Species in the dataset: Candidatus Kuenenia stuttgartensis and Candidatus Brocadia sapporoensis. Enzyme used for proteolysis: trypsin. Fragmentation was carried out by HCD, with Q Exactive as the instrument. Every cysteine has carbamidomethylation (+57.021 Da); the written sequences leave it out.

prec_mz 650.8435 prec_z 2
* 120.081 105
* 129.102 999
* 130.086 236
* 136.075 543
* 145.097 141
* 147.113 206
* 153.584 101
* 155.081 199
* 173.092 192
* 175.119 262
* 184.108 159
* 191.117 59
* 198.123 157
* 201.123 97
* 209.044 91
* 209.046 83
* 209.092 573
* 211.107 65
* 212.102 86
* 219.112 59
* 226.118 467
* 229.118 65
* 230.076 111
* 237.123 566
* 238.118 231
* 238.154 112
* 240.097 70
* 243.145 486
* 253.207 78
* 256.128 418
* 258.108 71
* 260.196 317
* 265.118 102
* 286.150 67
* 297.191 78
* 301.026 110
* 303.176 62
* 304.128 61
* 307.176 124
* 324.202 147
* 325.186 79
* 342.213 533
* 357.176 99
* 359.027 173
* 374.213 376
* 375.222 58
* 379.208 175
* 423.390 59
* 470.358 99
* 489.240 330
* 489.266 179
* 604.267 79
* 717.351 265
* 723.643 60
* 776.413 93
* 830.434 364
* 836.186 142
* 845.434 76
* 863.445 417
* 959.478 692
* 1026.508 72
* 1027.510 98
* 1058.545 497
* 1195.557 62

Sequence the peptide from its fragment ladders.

The precursor has m/z 650.8435 and charge 2+, which gives a neutral mass of 1299.672 Da.

The y ladder begins at 19.018 (water plus a proton) and is read from the C-terminus:
y1 175.119: +156.101 = R
y2 303.176: +128.057 = Q
y3 374.213: +71.037 = A
y4 489.240: +115.027 = D
y5 604.267: +115.027 = D
y6 717.351: +113.084 = L/I
y7 830.434: +113.083 = L/I
y8 959.478: +129.044 = E
y9 1058.545: +99.067 = V
MH+ minus the last y ion: 242.13 = a gap that could be E + L/I, or K + N

b series, read from the N-terminus, beginning at a proton (1.007):
b2 243.145: +242.138 = a gap that could be E + L/I, or K + N
b3 342.213: +99.068 = V

Putting the steps together: (242.138 Da)VELLDDAQR. This is not a full sequence. L is written for L/I.

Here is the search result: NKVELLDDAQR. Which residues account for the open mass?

Gap 242.138 -> NK (242.138)
The whole peptide comes to 1299.678 Da, against 1299.672 measured.

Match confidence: 99%
Ion assignments: y1 +R at 175.119, y2 +Q at 303.176, y3 +A at 374.213, y4 +D at 489.240, y5 +D at 604.267, y6 +L at 717.351, y7 +L at 830.434, y8 +E at 959.478, y9 +V at 1058.545, b2 +NK at 243.145, b3 +V at 342.213, y2-NH3 at 286.150, b2-NH3 at 226.118, b3-H2O at 324.202, b3-NH3 at 325.186
Looks chimeric with: ATTYSSTVNDIK (2+, m/z 650.32): y1 at 147.113, b2 at 173.092, y2 at 260.196, y3 at 375.222, y4 at 489.266, y7 at 776.413, y8 at 863.445, y9 at 1026.508